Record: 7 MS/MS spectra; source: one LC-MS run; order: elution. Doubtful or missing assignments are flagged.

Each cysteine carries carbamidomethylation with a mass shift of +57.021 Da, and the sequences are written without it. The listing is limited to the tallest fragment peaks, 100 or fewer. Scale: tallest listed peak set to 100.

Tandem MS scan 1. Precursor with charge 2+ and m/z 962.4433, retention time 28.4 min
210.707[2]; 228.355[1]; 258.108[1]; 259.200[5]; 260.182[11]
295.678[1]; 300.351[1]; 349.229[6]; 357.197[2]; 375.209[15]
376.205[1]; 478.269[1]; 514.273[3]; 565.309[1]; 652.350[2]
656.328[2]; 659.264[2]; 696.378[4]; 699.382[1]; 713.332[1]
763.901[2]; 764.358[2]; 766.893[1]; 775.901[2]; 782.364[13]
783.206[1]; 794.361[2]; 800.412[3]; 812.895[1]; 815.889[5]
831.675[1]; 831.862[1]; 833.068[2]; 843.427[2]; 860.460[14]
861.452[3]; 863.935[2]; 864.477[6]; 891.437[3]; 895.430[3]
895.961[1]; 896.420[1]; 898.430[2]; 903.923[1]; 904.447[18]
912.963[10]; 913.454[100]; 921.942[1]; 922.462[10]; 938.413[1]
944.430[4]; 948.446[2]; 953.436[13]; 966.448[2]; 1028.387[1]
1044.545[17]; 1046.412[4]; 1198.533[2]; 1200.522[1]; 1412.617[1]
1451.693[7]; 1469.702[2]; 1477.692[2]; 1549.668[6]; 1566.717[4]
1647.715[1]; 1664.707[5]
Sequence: R(+6)PDHSGGS(ph)PSPPTSEPAR(+6)
Confidence: 98%
Alternatives: none in contention
Monoisotopic mass: 1922.8675 Da; Intensity explained: 64%; Bonds covered: 10 of 17; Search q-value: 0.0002; Residues whose order the peaks leave open: R1-P2, S5-G6, P9-S10, P11-T13, P16-R18
Matched peaks:
* 260.182 = b2
* 349.229 = y3
* 357.197 = b3-H2O
* 375.209 = b3
* 478.269 = y4
* 565.309 = y5
* 656.328 = b6
* 713.332 = b7
* 782.364 = b8-H3PO4
* 843.427 = y8-NH3
* 860.460 = y8
* 913.454 = precursor-H3PO4(2+)
* 953.436 = precursor-H2O(2+)
* 966.448 = b10-H3PO4
* 1044.545 = y10
* 1046.412 = b10-H2O
* 1412.617 = y14
* 1451.693 = y15-H3PO4
* 1477.692 = b15-H3PO4
* 1549.668 = y15
* 1566.717 = y16-H3PO4
* 1664.707 = y16

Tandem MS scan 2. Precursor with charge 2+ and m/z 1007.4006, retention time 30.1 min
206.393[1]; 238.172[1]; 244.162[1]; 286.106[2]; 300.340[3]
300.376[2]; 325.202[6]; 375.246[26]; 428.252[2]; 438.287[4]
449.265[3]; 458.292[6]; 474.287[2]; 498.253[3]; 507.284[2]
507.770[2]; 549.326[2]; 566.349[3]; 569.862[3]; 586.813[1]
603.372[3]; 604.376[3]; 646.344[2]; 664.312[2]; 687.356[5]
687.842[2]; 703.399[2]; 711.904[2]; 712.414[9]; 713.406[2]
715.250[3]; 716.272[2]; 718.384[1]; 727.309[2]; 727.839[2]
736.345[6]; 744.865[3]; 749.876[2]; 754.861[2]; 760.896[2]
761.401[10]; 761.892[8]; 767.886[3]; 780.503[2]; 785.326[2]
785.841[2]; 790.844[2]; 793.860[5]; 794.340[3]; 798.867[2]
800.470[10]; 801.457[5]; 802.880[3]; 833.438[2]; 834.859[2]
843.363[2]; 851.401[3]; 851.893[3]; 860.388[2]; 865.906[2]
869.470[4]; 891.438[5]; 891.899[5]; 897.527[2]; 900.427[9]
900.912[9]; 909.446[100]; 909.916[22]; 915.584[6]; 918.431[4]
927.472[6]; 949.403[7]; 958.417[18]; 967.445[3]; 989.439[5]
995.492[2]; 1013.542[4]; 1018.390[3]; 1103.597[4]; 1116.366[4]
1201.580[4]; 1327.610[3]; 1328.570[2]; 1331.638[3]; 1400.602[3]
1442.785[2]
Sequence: DVDDGSGS(ph)PHS(ph)PHQLSSK(+4)
Confidence: 95%
Alternatives: none in contention
Monoisotopic mass: 2012.7816 Da; Intensity explained: 22%; Bonds covered: 9 of 17; Residues whose order the peaks leave open: D1-D4, G5-S8, P9-H10, S17-K18
Matched peaks:
* 238.172 = y2
* 325.202 = y3
* 438.287 = y4
* 549.326 = y5-NH3
* 566.349 = y5
* 664.312 = y12-H3PO4(2+)
* 703.399 = y6
* 715.250 = b8-H3PO4
* 736.345 = y14-H3PO4(2+)
* 785.326 = y14(2+)
* 793.860 = y15-H3PO4(2+)
* 800.470 = y7
* 869.470 = y8-H3PO4
* 900.912 = y17-H3PO4(2+)
* 958.417 = precursor-H3PO4(2+)
* 967.445 = y8
* 1103.597 = y10-H3PO4
* 1116.366 = b11-H3PO4
* 1201.580 = y10
* 1327.610 = y12-H3PO4

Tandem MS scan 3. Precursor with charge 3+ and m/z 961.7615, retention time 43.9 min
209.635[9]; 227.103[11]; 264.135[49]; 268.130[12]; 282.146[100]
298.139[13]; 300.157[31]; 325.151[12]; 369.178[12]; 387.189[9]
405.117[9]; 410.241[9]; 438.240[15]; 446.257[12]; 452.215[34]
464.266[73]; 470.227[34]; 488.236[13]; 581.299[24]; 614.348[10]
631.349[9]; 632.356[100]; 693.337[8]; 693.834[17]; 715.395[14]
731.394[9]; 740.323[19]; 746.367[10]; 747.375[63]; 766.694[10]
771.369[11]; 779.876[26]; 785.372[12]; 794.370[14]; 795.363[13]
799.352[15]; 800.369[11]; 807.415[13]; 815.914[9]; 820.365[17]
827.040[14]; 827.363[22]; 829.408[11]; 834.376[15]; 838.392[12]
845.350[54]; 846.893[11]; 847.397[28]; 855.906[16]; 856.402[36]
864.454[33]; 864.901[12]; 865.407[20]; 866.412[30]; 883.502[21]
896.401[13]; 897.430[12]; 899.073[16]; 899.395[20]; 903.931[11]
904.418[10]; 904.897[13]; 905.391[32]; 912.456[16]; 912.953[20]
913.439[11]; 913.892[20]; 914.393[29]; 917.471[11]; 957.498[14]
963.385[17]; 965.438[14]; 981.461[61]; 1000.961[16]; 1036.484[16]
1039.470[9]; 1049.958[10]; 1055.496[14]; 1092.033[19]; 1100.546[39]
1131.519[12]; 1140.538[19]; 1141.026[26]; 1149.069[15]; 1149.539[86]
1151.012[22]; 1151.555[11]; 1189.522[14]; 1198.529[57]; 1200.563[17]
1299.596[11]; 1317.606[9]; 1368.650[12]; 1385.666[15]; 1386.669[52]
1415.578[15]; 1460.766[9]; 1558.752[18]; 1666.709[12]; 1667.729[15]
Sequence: TSPTTPEAS(ph)ATNSPCTSK(+4)PAT(ph)PAPSEK(+4)
Confidence: 50%
Alternatives: TSPTTPEASATNS(ph)PCTSK(+4)PAT(ph)PAPSEK(+4) - 30%
These differ only in where the modification sits.
Matched peaks for the first candidate:
* 268.130 = b3-H2O
* 282.146 = internal-PTT-H2O
* 298.139 = internal-PEA
* 300.157 = internal-PTT
* 369.178 = b4-H2O
* 387.189 = b4
* 446.257 = y4-H2O
* 464.266 = y4
* 470.227 = b5-H2O
* 488.236 = b5
* 614.348 = y6-H2O
* 632.356 = y6
* 715.395 = y7-H3PO4
* 771.369 = y14-NH3(2+)
* 779.876 = y14(2+)
* 785.372 = b8
* 795.363 = y7-H2O
* 899.073 = y25(3+)
* 917.471 = y18-H3PO4(2+)
* 981.461 = y9
* 1000.961 = y19-H3PO4(2+)
* 1036.484 = y20-H3PO4(2+)
* 1049.958 = y19(2+)
* 1149.539 = y22-H3PO4(2+)
* 1189.522 = y22-H2O(2+)
* 1198.529 = y22(2+)
* 1460.766 = y14-H3PO4
* 1558.752 = y14

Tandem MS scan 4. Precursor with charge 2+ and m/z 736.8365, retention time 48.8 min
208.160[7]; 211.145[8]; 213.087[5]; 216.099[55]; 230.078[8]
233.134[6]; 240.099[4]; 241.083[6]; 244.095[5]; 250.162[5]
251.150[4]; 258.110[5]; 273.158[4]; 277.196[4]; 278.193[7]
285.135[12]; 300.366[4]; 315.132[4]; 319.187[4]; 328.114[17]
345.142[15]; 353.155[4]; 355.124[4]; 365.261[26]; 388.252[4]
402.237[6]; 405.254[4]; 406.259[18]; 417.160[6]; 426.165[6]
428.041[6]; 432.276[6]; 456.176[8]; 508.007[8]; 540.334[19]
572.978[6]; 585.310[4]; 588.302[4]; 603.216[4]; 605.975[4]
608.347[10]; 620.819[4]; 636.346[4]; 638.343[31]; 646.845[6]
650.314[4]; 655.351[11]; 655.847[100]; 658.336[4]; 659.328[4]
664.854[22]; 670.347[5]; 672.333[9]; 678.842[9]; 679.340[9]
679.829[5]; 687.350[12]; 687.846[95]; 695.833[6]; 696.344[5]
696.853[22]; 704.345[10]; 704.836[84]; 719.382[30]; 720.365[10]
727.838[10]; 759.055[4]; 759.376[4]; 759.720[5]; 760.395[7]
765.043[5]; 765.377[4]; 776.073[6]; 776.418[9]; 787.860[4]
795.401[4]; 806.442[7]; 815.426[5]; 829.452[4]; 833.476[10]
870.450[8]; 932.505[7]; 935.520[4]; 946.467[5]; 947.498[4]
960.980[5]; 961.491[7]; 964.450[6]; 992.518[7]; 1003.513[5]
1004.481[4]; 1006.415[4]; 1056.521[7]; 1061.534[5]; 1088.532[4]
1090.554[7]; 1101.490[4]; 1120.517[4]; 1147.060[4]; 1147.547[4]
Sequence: none found

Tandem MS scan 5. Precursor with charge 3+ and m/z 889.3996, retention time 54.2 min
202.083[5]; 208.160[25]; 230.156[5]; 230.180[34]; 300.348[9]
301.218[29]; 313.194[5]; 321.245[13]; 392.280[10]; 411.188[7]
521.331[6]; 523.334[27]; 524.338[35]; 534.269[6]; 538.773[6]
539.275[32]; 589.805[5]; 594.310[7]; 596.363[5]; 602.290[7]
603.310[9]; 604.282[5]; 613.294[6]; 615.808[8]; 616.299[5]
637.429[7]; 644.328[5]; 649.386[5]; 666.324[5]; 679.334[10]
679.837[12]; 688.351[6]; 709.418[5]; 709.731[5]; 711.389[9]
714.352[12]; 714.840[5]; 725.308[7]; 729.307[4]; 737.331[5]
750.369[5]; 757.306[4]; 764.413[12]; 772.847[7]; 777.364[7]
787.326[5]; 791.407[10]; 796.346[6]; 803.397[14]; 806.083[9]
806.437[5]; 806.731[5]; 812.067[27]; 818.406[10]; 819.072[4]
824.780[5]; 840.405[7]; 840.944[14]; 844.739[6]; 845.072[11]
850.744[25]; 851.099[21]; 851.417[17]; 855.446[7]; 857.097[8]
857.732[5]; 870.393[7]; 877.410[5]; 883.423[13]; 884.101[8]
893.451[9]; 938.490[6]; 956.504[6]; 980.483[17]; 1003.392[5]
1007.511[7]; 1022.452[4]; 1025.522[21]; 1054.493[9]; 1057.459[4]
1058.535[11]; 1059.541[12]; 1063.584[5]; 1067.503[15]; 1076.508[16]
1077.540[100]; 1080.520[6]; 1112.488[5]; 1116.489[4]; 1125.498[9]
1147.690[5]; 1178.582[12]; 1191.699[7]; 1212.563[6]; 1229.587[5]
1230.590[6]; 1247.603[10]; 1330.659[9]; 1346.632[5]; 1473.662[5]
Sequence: APK(+4)PPTDGSTS(ph)PTS(ph)TPSEDQEALGK(+4)
Confidence: 65%
Alternatives: APK(+4)PPTDGSTS(ph)PT(ph)STPSEDQEALGK(+4) - 15%; APK(+4)PPTDGSTS(ph)PTST(ph)PSEDQEALGK(+4) - 10%
These differ only in where the modification sits.
Matched peaks for the first candidate:
* 208.160 = y2
* 301.218 = b3
* 321.245 = y3
* 392.280 = y4
* 411.188 = internal-PPTD
* 521.331 = y5
* 539.275 = y10(2+)
* 589.805 = y11(2+)
* 596.363 = b6
* 649.386 = y6
* 711.389 = b7
* 764.413 = y7
* 855.446 = b9
* 893.451 = y8
* 938.490 = b10-H2O
* 956.504 = b10
* 980.483 = y9
* 1025.522 = b11-H3PO4
* 1059.541 = y10-H2O
* 1077.540 = y10
* 1178.582 = y11
* 1247.603 = y12-H3PO4

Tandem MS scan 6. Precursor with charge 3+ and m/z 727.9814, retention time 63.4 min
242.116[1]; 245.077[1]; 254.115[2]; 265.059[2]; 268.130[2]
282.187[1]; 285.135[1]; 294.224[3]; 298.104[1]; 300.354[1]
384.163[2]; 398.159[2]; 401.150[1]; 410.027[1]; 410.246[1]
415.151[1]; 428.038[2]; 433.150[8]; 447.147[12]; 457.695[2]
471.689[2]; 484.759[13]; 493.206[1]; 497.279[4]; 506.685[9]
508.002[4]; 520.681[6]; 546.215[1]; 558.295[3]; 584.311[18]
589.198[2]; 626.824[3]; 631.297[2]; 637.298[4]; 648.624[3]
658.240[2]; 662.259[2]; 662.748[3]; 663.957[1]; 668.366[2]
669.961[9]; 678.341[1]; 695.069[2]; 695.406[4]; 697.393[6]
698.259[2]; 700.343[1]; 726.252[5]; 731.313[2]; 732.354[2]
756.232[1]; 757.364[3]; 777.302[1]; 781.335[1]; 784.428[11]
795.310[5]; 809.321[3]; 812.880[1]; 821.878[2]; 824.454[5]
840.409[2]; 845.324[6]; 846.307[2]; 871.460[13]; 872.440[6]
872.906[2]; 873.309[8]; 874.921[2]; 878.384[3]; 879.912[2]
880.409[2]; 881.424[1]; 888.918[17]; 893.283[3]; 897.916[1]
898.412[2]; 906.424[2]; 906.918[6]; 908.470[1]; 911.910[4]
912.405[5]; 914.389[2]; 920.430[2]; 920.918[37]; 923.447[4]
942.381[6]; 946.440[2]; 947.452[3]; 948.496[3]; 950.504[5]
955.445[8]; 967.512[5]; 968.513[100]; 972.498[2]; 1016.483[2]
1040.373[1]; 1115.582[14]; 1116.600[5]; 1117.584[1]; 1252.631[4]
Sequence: SSPS(ph)TENM(ox)HFPSSISSQTR(+6)
Confidence: 50%
Alternatives: SSPST(ph)ENM(ox)HFPSSISSQTR(+6) - 45%
These differ only in where the modification sits.
Matched peaks for the first candidate:
* 254.115 = b3-H2O
* 265.059 = internal-PS(ph)
* 282.187 = y2
* 285.135 = internal-HF
* 410.246 = y3
* 484.759 = y9(2+)
* 497.279 = y4
* 546.215 = internal-NM(ox)HF
* 558.295 = y10(2+)
* 584.311 = y5
* 626.824 = y11(2+)
* 669.961 = y17(3+)
* 697.393 = y6
* 700.343 = y12(2+)
* 756.232 = internal-PS(ph)TENM(ox)
* 757.364 = y13(2+)
* 784.428 = y7
* 812.880 = y14-H2O(2+)
* 821.878 = y14(2+)
* 871.460 = y8
* 906.918 = y16-H3PO4(2+)
* 950.504 = y9-H2O
* 955.445 = y17-H3PO4(2+)
* 968.513 = y9
* 1115.582 = y10
* 1252.631 = y11

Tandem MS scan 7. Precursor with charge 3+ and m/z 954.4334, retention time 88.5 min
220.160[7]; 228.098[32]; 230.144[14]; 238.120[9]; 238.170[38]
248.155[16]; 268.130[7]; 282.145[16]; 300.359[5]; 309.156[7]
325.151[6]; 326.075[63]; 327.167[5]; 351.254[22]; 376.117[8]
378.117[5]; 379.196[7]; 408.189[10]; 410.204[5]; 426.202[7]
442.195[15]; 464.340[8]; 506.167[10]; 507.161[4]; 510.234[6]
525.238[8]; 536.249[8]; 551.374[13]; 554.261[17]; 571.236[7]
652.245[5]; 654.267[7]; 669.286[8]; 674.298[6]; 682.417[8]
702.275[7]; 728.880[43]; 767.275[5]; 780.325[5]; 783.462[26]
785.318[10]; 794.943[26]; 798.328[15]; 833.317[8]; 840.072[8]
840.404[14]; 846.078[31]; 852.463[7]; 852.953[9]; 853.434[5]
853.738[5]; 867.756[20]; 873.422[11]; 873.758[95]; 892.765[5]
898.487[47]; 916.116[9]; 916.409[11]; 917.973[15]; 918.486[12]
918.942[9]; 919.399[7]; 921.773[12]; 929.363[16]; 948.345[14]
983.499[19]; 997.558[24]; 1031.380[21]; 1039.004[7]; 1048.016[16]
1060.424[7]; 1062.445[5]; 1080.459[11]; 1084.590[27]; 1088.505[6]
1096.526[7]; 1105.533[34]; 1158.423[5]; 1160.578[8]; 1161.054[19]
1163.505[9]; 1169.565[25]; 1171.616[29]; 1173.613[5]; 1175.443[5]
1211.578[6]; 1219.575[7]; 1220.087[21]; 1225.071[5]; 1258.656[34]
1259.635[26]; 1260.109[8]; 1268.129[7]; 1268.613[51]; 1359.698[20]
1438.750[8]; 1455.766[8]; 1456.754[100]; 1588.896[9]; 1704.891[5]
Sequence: S(ph)GTPTQDEMMDK(+4)PTSSSVDTMSLLSK(+4)
Confidence: 55%
Alternatives: SGT(ph)PTQDEMMDK(+4)PTSSSVDTMSLLSK(+4) - 45%
These differ only in where the modification sits.
Matched peaks for the first candidate:
* 220.160 = y2-H2O
* 228.098 = b3-H3PO4
* 238.170 = y2
* 248.155 = internal-DK(+4)
* 309.156 = internal-PTQ-H2O
* 325.151 = b4-H3PO4
* 326.075 = b3
* 327.167 = internal-PTQ
* 351.254 = y3
* 376.117 = internal-DEM
* 378.117 = internal-MMD
* 379.196 = internal-MDK(+4)
* 426.202 = b5-H3PO4
* 442.195 = internal-PTQD
* 464.340 = y4
* 506.167 = b5-H2O
* 507.161 = internal-DEMM
* 510.234 = internal-MMDK(+4)
* 551.374 = y5
* 554.261 = b6-H3PO4
* 571.236 = internal-PTQDE
* 652.245 = b6
* 669.286 = b7-H3PO4
* 682.417 = y6
* 702.275 = internal-PTQDEM
* 728.880 = y14(2+)
* 767.275 = b7
* 783.462 = y7
* 794.943 = y15(2+)
* 798.328 = b8-H3PO4
* 846.078 = y23(3+)
* 852.463 = y16(2+)
* 898.487 = y8
* 917.973 = y17(2+)
* 921.773 = precursor-H3PO4(3+)
* 929.363 = b9-H3PO4
* 983.499 = y18(2+)
* 997.558 = y9
* 1039.004 = y19-H2O(2+)
* 1048.016 = y19(2+)
* 1060.424 = b10-H3PO4
* 1084.590 = y10
* 1096.526 = y20-H2O(2+)
* 1105.533 = y20(2+)
* 1161.054 = y21-NH3(2+)
* 1169.565 = y21(2+)
* 1171.616 = y11
* 1175.443 = b11-H3PO4
* 1211.578 = y22-NH3(2+)
* 1220.087 = y22(2+)
* 1258.656 = y12
* 1260.109 = y23-NH3(2+)
* 1268.613 = y23(2+)
* 1359.698 = y13
* 1438.750 = y14-H2O
* 1456.754 = y14
* 1588.896 = y15

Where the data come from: Sample: Homo sapiens. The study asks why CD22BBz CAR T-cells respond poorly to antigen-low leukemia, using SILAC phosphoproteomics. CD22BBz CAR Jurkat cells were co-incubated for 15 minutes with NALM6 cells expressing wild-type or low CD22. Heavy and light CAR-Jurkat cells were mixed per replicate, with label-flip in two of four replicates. Recorded for this sample: strain: Jurkat (CD22BBz CAR clone) co-incubated with NALM6; material: cells; time: 15 min co-incubation; extract: phosphopeptides (TiO2 and Fe-NTA enrichment); fraction: high pH fraction 11. The enzyme used for digestion was trypsin. The instrument was Q Exactive HF-X, and the fragmentation method was HCD.